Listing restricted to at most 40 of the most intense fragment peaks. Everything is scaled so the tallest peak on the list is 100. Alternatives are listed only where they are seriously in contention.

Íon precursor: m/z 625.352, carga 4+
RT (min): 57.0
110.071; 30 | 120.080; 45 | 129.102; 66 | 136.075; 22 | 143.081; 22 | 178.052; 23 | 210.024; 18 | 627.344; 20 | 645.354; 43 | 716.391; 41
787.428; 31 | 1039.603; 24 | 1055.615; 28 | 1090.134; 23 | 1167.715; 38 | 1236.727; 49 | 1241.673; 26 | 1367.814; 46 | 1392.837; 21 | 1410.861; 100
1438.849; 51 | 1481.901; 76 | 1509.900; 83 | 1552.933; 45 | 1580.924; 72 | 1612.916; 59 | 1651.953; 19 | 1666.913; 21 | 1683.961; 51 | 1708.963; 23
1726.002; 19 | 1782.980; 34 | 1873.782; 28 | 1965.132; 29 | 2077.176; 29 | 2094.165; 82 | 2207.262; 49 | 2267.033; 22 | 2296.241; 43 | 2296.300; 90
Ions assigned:
645.354,y6
716.391,y7 +A
787.428,y8 +A
2296.300,y21
1241.673,b10
1782.980,b16
2296.241,b21
627.344,y6-H2O
120.080,immonium F
Likeliest peptide: SDPRLRQFLQKSLAAAAGKQELA
Confidence: 90%
Elemental formula: C109H184N34O33
Monoisotopic mass: 2497.3765 Da
Organism: Homo sapiens

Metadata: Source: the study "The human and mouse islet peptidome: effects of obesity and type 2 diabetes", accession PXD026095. Organisms in this study: Homo sapiens and Mus musculus. The study characterises the peptidome of human and mouse pancreatic islets and how obesity and type 2 diabetes affect it, including how much GLP-1 islets make. Islets from high fat diet and chow-fed mice and from nondiabetic and type 2 diabetic donors were compared, together with sorted mouse alpha, beta and delta cells, mouse islet incubation supernatants and plasma from diabetic and control subjects. No protease step here; the peptides were measured undigested. Data were collected on Q Exactive.